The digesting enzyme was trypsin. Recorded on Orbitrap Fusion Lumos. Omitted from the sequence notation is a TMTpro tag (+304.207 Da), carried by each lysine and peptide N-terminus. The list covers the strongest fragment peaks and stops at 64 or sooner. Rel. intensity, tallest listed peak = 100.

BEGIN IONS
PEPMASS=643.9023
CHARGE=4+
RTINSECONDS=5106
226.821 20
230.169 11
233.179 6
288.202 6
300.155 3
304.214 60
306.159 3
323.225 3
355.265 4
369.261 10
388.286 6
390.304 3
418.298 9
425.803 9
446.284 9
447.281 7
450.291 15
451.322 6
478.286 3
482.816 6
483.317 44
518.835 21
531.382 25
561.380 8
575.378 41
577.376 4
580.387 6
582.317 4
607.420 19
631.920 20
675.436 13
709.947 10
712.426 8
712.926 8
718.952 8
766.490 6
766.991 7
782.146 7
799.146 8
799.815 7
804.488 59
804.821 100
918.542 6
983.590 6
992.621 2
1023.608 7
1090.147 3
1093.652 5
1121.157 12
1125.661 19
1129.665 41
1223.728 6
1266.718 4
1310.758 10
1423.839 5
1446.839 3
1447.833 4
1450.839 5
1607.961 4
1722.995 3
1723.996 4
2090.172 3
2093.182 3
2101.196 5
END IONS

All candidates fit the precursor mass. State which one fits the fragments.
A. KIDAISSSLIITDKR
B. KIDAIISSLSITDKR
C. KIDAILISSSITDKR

The answer is B.

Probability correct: 99%
Matched peaks: 300.155 [internal-IDA]; 304.214 [y2²⁺]; 369.261 [b1²⁺]; 425.803 [b2²⁺]; 483.317 [b3²⁺]; 518.835 [b4²⁺]; 575.378 [b5²⁺]; 607.420 [y2]; 631.920 [b6²⁺]; 675.436 [b7²⁺]; 709.947 [b8-H2O²⁺]; 712.426 [y10²⁺]; 712.926 [y10²⁺ 13C]; 718.952 [b8²⁺]; 766.490 [b9-H2O²⁺]; 766.991 [b9-H2O²⁺ 13C]; 804.488 [y12²⁺]; 918.542 [y14²⁺]; 983.590 [b13²⁺]; 1023.608 [y6]; 1223.728 [y8]; 1310.758 [y9]; 1423.839 [y10]; 1607.961 [y12]; 1722.995 [y13]; 1723.996 [y13 13C]